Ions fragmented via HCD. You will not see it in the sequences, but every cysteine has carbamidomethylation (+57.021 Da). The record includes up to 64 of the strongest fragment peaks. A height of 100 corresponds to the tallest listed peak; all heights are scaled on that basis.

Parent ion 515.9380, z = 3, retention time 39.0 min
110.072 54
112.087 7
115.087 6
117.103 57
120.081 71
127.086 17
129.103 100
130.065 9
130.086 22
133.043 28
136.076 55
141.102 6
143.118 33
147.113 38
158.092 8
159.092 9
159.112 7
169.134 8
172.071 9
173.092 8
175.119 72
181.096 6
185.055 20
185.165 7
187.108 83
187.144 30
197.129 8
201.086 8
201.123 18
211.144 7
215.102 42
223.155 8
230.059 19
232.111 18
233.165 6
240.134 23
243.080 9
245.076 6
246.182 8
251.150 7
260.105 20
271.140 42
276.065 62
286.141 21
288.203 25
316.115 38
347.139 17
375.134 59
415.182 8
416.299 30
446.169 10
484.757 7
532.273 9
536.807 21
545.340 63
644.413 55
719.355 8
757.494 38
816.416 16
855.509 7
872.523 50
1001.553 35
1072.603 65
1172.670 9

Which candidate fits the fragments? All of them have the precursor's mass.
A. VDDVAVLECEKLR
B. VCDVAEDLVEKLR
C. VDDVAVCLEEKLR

B, i.e. VCDVAEDLVEKLR.

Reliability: 99%
Annotated peaks: imm R-NH3 at 112.087, imm C(cam) at 133.043, y1-NH3 at 158.092, y1 at 175.119, a2 at 232.111, b2 at 260.105, internal DVA at 286.141, y2 at 288.203, internal AED at 316.115, a3 at 347.139, b3 at 375.134, internal DVAE at 415.182, y3 at 416.299, internal CDVA at 446.169, y9++ at 536.807, y4 at 545.340, y5 at 644.413, y6 at 757.494, y7 at 872.523, y8 at 1001.553, y9 at 1072.603